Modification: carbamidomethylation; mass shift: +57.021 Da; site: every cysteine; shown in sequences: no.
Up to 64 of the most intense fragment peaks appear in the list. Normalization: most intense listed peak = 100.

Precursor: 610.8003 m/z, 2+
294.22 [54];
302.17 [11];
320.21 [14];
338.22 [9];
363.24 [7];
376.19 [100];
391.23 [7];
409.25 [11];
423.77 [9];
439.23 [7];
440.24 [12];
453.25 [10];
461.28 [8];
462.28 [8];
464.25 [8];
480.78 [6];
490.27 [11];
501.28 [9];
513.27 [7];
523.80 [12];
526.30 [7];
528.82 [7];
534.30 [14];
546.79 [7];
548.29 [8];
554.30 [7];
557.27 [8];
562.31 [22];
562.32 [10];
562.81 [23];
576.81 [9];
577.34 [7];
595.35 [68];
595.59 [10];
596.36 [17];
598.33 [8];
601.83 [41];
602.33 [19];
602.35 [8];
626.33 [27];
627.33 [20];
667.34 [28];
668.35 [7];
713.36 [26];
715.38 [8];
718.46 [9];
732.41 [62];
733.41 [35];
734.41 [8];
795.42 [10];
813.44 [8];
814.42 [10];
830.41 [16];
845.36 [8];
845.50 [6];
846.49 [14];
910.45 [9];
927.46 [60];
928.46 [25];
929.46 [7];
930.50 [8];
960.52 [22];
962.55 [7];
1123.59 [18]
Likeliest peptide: PYDLHSVDFK
Confidence: firm, 99%
Lower-ranked matches: none in contention
Error: -1.1 ppm; Intensity explained: 60%; Bond coverage: 8 of 9; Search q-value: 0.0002; Source protein: Protein SLM4 (SLM4, P38247); Taxon: Saccharomyces cerevisiae; Order taken from the database: F9-K10
Peak labels: {"y2": 294.22, "b3": 376.19, "y3-H2O": 391.23, "y3": 409.25, "a4": 461.28, "b8(2+)": 464.25, "y8(2+)": 480.78, "y4-H2O": 490.27, "y9(2+)": 562.31, "y5-H2O": 577.34, "y5": 595.35, "a5": 598.33, "precursor-H2O(2+)": 601.83, "b5": 626.33, "b6": 713.36, "y6-NH3": 715.38, "y6": 732.41, "y6+i": 733.41, "y7": 845.36, "b8": 927.46, "b8+i": 928.46, "y8": 960.52, "y9": 1123.59}

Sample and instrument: Sample organism: Saccharomyces cerevisiae. Experimental condition: strain: BY4741; material: isolated vacuoles; genotype: wild type; time: stationary phase. The digest was prepared with trypsin. Fragment tolerance: 0.5 m/z.